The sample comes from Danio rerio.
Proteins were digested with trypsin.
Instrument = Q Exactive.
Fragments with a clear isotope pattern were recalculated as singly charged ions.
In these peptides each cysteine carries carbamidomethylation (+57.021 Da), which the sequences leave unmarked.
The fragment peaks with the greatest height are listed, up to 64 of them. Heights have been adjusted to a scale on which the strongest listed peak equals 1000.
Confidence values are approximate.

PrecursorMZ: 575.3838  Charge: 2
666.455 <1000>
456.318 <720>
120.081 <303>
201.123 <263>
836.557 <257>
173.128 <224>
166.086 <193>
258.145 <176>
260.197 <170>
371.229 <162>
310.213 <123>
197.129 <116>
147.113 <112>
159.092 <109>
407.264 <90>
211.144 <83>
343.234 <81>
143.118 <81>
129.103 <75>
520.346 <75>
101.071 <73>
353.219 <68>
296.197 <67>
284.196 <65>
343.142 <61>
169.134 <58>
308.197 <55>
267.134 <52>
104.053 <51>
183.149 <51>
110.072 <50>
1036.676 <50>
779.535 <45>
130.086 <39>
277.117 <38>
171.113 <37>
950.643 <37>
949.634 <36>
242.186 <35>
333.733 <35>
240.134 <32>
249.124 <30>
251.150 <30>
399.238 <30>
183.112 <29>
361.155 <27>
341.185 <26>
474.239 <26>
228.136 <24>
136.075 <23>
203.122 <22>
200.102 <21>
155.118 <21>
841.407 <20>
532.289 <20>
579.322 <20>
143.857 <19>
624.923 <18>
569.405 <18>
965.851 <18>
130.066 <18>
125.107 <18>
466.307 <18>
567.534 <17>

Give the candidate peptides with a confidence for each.
LSLGIPLPVLK (confident)

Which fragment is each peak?
129.103 (y1-H2O) | 130.086 (y1-NH3) | 143.118 (int. LG-CO) | 147.113 (y1) | 169.134 (int. PV-CO) | 171.113 (int. LG) | 173.128 (a2) | 183.112 (b2-H2O) | 183.149 (int. IP-CO) | 197.129 (int. PV) | 201.123 (b2) | 211.144 (int. IP) | 240.134 (int. SLG-H2O) | 242.186 (y2-H2O) | 258.145 (int. SLG) | 260.197 (y2) | 284.196 (int. LGI) | 296.197 (b3-H2O) | 308.197 (int. PLP) | 310.213 (int. LPV) | 333.733 (y6++) | 343.234 (a4) | 353.219 (b4-H2O) | 371.229 (b4) | 407.264 (int. PLPV) | 456.318 (y4) | 466.307 (b5-H2O) | 520.346 (int. PLPVL) | 569.405 (y5) | 666.455 (y6) | 779.535 (y7) | 836.557 (y8) | 949.634 (y9) | 950.643 (y9 isotope) | 1036.676 (y10)

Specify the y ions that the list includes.
y1, y2, y4, y5, y6, y7, y8, y9 and y10.